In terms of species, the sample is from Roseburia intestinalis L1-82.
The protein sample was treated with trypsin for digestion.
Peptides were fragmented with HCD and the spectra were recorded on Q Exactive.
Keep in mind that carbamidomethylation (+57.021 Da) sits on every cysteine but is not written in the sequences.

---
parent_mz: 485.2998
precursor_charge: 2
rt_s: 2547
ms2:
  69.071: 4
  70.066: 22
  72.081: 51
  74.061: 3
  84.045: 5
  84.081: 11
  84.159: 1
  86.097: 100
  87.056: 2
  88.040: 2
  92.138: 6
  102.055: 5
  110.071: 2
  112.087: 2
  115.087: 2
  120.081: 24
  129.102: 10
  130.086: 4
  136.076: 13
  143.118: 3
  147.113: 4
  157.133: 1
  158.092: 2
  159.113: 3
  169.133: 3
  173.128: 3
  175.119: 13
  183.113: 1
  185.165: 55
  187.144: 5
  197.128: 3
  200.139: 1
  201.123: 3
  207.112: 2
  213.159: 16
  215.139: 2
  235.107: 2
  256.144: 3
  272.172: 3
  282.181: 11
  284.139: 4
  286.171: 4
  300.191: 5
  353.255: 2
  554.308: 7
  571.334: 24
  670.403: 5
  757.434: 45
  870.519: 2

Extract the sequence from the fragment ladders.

A precursor at m/z 485.2998 with charge 2+ means a neutral mass of 968.585 Da.

y series, read from the C-terminus, starting from water plus a proton (19.018):
y1 175.119: +156.101 = R
y? 571.334: +396.215 = unidentified residues
y? 670.403: +99.069 = V
y? 757.434: +87.031 = S
y? 870.519: +113.085 = L/I
Remaining mass between the last y ion and MH+: 99.07 = V

Stepping through the b ions from the N-terminus, beginning from a proton (1.007):
b2 213.159: +212.152 = a gap consistent with L/I + V
b3 300.191: +87.032 = S

So far the sequence reads VLSV[396.215 Da]R, with masses in place of the unread parts. L stands for leucine or isoleucine, which have the same mass.

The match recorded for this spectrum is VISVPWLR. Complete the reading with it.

PWL weighs 396.216, for the gap of 396.215.
Whole peptide: calculated 968.581 Da, measured 968.585.

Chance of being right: 99%
Matched peaks: [(175.119, "y1+"), (571.334, "y4+"), (286.171, "y4++"), (670.403, "y5+"), (757.434, "y6+"), (870.519, "y7+"), (213.159, "b2+"), (300.191, "b3+"), (158.092, "y1-NH3+"), (554.308, "y4-NH3+"), (282.181, "b3-H2O+"), (185.165, "a2+"), (169.133, "int VP-CO"), (173.128, "int IS-CO"), (183.113, "int IS-H2O"), (197.128, "int VP"), (201.123, "int IS"), (256.144, "int PW-CO"), (284.139, "int PW"), (70.066, "imm(P)"), (72.081, "imm(V)"), (86.097, "imm(L/I)"), (112.087, "imm(R-NH3)")]